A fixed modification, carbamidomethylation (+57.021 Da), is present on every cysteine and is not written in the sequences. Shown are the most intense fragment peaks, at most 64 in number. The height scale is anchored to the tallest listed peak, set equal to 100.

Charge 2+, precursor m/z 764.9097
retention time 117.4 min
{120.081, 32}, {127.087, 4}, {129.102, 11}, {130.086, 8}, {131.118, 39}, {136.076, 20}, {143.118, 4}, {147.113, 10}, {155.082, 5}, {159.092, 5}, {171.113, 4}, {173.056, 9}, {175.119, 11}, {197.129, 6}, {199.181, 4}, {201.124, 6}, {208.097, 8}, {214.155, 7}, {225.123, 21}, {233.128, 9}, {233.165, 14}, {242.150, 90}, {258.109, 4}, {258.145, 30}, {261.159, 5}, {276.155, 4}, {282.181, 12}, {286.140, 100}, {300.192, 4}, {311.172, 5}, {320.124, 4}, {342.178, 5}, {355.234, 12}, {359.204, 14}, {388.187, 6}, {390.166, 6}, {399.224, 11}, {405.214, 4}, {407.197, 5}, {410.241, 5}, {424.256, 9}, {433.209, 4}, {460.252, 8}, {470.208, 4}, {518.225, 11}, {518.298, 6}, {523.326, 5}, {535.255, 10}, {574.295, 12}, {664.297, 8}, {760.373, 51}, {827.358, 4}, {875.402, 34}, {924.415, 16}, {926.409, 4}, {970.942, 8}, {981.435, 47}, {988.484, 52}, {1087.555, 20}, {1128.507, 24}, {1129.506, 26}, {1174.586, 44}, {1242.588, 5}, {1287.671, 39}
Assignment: LQLSVLDWNTPSR (0.99)
Modified residues: none | Molecular formula: C68H109N19O21 | Precursor error: +0.2 ppm | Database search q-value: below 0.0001 | Neutral mass: 1527.805 Da | Order taken from the database: L1-Q2, P11-S12
Fragment annotation:
  159.092 W immonium
  175.119 y1
  201.124 int LS
  214.155 a2
  225.123 b2-NH3
  242.150 b2
  282.181 int LSV-H2O
  286.140 int TPS
  300.192 int LSV
  342.178 y3-NH3
  355.234 b3
  359.204 y3
  424.256 b4-H2O
  460.252 y4
  523.326 b5-H2O
  574.295 y5
  760.373 y6
  875.402 y7
  988.484 y8
  1087.555 y9
  1174.586 y10
  1287.671 y11

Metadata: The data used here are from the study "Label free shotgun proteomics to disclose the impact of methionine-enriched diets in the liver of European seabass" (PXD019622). organism=Dicentrarchus labrax. Sample conditions: material: liver; time: 85 days of feeding. The peptides come from proteins digested with trypsin. Run on Q Exactive.